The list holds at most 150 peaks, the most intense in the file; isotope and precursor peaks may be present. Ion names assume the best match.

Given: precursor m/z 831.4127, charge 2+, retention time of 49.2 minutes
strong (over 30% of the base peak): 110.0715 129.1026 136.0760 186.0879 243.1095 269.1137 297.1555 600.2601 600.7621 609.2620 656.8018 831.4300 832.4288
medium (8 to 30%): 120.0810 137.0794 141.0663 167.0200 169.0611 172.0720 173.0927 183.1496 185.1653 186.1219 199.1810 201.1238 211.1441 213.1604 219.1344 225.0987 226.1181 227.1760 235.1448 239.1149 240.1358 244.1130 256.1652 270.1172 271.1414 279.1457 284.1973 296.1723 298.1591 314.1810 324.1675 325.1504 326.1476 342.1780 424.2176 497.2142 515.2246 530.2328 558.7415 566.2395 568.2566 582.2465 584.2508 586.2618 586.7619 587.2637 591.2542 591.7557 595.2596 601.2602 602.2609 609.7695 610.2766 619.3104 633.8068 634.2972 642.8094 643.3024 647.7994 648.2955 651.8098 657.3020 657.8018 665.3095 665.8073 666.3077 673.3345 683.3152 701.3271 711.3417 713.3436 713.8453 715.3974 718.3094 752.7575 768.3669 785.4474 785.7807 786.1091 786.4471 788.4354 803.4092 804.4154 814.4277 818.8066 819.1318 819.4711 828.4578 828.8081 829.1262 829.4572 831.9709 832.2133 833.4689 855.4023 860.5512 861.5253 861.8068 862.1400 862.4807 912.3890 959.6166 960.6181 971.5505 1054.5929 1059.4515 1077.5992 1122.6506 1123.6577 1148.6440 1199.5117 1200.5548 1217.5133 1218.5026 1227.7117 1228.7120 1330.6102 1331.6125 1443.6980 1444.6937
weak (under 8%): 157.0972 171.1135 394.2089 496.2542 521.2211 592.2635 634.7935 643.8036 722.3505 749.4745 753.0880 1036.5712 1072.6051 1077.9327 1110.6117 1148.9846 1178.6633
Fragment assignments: 600.2601 b(14)-H2O++; 600.7621 b(14)-H2O++ 13C; 656.8018 b(15)-H2O++; 110.0715 immonium H; 609.2620 b(14)++; 657.3020 b(15)-H2O++ 13C; 1330.6102 b(15); 239.1149 b(2); 609.7695 b(14)++ 13C; 219.1344 y(2); 1199.5117 b(14)-H2O; 665.8073 b(15)++; 601.2602 b(14)-H2O++ 13C2; 1331.6125 b(15) 13C; 172.0720 GGG internal; 1217.5133 b(14); 1443.6980 b(16); 666.3077 b(15)++ 13C; 326.1476 b(3); 713.3436 b(16)-H2O++; 1444.6937 b(16) 13C; 711.3417 b(8); 610.2766 b(14)++ 13C2; 713.8453 b(16)-H2O++ 13C; 768.3669 b(9); 657.8018 b(15)-H2O++ 13C2; 855.4023 b(10); 201.1238 y(2)-H2O; 530.2328 b(12)++; 1059.4515 b(12); 558.7415 b(13)++; 496.2542 b(5); 521.2211 b(12)-H2O++; 722.3505 b(16)++
First choice: THSLGGGTGSGM[+15.9949]GTLLIS
Estimated probability: 50%
Other candidates: THSLGGGTGSGM[+15.9949]GTLLLS (confidence 50%)

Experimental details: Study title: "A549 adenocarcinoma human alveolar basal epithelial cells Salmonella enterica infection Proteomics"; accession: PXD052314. The study covers Escherichia coli and Homo sapiens. Recorded for this sample: strain: A549; material: cells. Protease digestion: not performed. Tandem mass spectra were obtained on Orbitrap Exploris 480 by means of HCD fragmentation.